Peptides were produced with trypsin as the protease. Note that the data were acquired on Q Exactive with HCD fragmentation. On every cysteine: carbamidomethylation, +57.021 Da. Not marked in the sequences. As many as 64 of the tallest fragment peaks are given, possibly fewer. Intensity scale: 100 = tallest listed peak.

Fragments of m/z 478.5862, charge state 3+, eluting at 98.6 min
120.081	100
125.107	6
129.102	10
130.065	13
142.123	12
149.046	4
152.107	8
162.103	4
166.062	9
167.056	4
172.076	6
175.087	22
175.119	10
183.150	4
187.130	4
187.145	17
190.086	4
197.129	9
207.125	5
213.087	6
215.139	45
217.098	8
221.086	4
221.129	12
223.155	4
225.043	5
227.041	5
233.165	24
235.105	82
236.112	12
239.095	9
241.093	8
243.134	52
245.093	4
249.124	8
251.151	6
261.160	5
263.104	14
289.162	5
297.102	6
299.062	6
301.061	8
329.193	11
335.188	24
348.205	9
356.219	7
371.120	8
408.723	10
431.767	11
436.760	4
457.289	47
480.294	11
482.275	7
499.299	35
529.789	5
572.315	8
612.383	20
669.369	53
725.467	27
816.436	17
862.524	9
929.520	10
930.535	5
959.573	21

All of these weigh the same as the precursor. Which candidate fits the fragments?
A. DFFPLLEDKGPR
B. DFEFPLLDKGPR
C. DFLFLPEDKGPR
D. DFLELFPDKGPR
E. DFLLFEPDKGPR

D, i.e. DFLELFPDKGPR. Count the b and y ions that match: 5 for A, 5 for B, 6 for C, 11 for D and 8 for E.

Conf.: very high, 99%
Explained peaks: 120.08 (imm. F), 175.12 (y1), 213.09 (int(PD)), 215.14 (int(LE-CO)), 233.17 (int(FL-CO)), 235.11 (a2), 243.13 (int(LE)), 245.09 (b2-H2O), 261.16 (int(FL)), 263.10 (b2), 329.19 (y3), 335.19 (y6^2), 356.22 (int(LEL)), 408.72 (y7^2), 457.29 (y4), 529.79 (y9^2), 572.32 (y5), 669.37 (y6), 816.44 (y7), 929.52 (y8)